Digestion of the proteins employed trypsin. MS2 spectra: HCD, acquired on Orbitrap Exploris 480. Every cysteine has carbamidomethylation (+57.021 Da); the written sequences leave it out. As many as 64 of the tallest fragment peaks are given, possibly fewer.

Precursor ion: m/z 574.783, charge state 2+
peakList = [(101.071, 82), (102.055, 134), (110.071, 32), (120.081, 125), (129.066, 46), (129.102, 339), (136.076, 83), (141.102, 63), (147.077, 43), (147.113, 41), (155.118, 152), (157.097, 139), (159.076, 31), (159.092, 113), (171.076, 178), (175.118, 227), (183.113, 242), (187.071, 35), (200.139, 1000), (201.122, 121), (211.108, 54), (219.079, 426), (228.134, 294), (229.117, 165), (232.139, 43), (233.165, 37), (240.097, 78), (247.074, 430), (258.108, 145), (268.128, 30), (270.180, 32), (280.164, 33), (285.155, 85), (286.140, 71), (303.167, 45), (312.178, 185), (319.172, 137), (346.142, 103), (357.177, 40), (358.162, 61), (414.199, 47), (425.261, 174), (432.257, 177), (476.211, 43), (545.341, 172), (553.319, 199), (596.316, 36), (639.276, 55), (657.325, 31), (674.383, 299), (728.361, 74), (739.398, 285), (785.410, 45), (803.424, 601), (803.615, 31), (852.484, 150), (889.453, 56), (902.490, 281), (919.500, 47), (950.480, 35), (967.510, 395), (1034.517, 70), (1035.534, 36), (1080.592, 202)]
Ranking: {"DMVEEIISGR": "99%"}
Chemical formula: C47H81N13O18S
Calculated monoisotopic mass: 1147.5543 Da
Share of listed intensity explained: 34%
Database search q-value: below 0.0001
Precursor neutral mass: 1147.551 Da
Stretches of unproven order: D1-M2
Explained peaks: 803.424 y7, 247.074 b2, 219.079 a2, 674.383 y6, 902.490 y8, 175.118 y1, 432.257 y4, 545.341 y5, 319.172 y3, 102.055 E immonium, 346.142 b3, 358.162 int(VEE), 785.410 y7-H2O, 232.139 y2
Another precursor seems to contribute: NLGVEQIDLWQLHR [z=3] - 228.134 b2, 285.155 b3, 312.178 y2, 425.261 y3, 553.319 y4, 739.398 y5, 852.484 y6, 967.510 y7, 1080.592 y8